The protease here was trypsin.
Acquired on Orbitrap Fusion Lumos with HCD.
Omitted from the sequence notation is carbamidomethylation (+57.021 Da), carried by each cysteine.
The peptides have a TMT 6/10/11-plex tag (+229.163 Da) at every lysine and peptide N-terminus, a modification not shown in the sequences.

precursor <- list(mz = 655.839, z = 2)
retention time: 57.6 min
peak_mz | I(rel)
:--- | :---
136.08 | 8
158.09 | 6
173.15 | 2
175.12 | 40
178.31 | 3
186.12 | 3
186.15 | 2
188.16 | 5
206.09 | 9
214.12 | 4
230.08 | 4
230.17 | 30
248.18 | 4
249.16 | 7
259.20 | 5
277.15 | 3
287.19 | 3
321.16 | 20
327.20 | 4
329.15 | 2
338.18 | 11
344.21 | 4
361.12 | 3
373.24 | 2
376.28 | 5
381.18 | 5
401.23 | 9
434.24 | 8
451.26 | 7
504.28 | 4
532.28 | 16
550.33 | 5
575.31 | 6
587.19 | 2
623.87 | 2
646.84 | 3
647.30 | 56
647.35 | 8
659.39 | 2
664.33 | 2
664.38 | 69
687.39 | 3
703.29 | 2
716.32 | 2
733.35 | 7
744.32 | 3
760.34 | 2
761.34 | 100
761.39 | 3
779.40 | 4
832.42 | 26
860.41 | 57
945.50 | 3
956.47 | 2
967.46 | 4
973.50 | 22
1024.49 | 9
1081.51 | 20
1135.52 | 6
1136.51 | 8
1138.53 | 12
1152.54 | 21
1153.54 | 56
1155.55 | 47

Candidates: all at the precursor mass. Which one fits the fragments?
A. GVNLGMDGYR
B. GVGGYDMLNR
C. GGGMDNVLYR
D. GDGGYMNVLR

C - GGGMDNVLYR. Matching the b and y ions to the spectrum gives 5 for A, 3 for B, 16 for C and 3 for D.

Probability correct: 99%
Ions assigned:
Y immonium 136.08
y1-NH3 158.09
y1 175.12
NV-CO internal 186.12
NV internal 214.12
DN internal 230.08
whole tag 230.17
LY-CO internal 249.16
a1 259.20
LY internal 277.15
b1 287.19
y2-NH3 321.16
NVL internal 327.20
DNV internal 329.15
y2 338.18
b2 344.21
MDN internal 361.12
a3 373.24
b3 401.23
y3-NH3 434.24
y3 451.26
a4 504.28
b4 532.28
y4 550.33
p-H2O(2+) 646.84
b5 647.30
y5-NH3 647.35
y5 664.38
a6 733.35
b6-NH3 744.32
b6 761.34
y6-H2O 761.39
y6 779.40
a7 832.42
b7 860.41
a8 945.50
b8-NH3 956.47
y8 967.46
b8 973.50
y9 1024.49